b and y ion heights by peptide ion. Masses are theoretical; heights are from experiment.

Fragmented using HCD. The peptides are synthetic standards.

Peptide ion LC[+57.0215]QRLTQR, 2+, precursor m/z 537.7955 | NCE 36
175.119 <100>(y1) 274.122 <32>(b2) 303.178 <15>(y2) 401.238 <18>(y6^2+) 404.225 <27>(y3) 481.253 <12>(y7^2+)
517.309 <37>(y4) 558.282 <22>(b4) 671.366 <8>(b5) 772.413 <22>(b6) 900.472 <38>(b7)

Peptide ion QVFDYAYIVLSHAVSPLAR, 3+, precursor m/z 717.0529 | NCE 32
175.119 <15>(y1) 228.134 <29>(b2) 246.156 <2>(y2) 375.203 <4>(b3) 425.748 <25>(y8^2+) 456.293 <17>(y4)
469.264 <15>(y9^2+) 525.806 <18>(y10^2+) 543.325 <31>(y5) 575.341 <30>(y11^2+) 631.883 <20>(y12^2+) 642.393 <41>(y6)
713.430 <100>(y7) 748.933 <43>(y14^2+) 830.464 <29>(y15^2+) 850.489 <47>(y8) 887.978 <20>(y16^2+) 937.521 <70>(y9)
952.501 <3>(b17^2+) 961.512 <44>(y17^2+) 1011.046 <3>(y18^2+) 1050.605 <53>(y10) 1149.674 <40>(y11) 1262.758 <13>(y12)
1425.821 <7>(y13) 1496.858 <3>(y14)

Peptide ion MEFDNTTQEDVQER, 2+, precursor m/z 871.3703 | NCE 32
175.119 <96>(y1) 261.090 <95>(b2) 304.162 <18>(y2) 432.220 <38>(y3) 523.186 <12>(b4) 646.315 <52>(y5)
775.358 <56>(y6) 903.417 <63>(y7) 1004.464 <100>(y8) 1105.512 <66>(y9) 1219.555 <42>(y10) 1334.582 <47>(y11)
1438.579 <26>(b12) 1481.650 <25>(y12)

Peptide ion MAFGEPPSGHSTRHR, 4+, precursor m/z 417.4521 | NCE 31
175.119 <18>(y1) 203.085 <13>(b2) 312.178 <5>(y2) 328.683 <1>(y5^2+) 345.513 <10>(y9^3+) 350.153 <3>(b3)
377.864 <43>(y10^3+) 397.212 <2>(y6^2+) 407.175 <2>(b4) 425.723 <8>(y7^2+) 469.239 <30>(y8^2+) 517.766 <98>(y9^2+)
536.217 <2>(b5) 566.292 <100>(y10^2+) 630.813 <4>(y11^2+) 633.270 <1>(b6) 656.359 <1>(y5) 659.324 <30>(y12^2+)

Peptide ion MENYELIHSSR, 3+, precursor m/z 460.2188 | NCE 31
175.119 <8>(y1) 243.625 <23>(y4^2+) 261.090 <27>(b2) 262.151 <8>(y2) 300.167 <6>(y5^2+) 349.183 <47>(y3)
356.709 <12>(y6^2+) 375.133 <5>(b3) 421.230 <11>(y7^2+) 486.242 <100>(y4) 502.762 <15>(y8^2+) 559.783 <14>(y9^2+)
599.326 <54>(y5) 624.304 <7>(y10^2+) 667.239 <1>(b5) 712.410 <50>(y6) 841.453 <45>(y7) 1004.516 <12>(y8)

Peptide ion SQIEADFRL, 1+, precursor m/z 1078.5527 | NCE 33
216.098 <17>(b2) 288.203 <4>(y2) 329.182 <11>(b3) 435.271 <100>(y3) 458.225 <7>(b4) 529.262 <3>(b5)
550.298 <3>(y4) 621.336 <16>(y5) 644.289 <5>(b6) 750.378 <3>(y6) 863.462 <2>(y7) 947.458 <9>(b8)
991.521 <1>(y8)

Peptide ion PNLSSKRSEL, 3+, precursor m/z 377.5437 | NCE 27
132.102 <15>(y1) 212.103 <24>(b2) 325.187 <7>(b3) 360.206 <4>(y6^2+) 392.227 <1>(b7^2+) 403.722 <31>(y7^2+)
412.219 <2>(b4) 435.743 <2>(b8^2+) 460.264 <42>(y8^2+) 500.265 <22>(b9^2+) 504.278 <11>(y4) 517.285 <100>(y9^2+)
632.373 <7>(y5) 719.405 <16>(y6) 806.437 <56>(y7) 919.521 <2>(y8)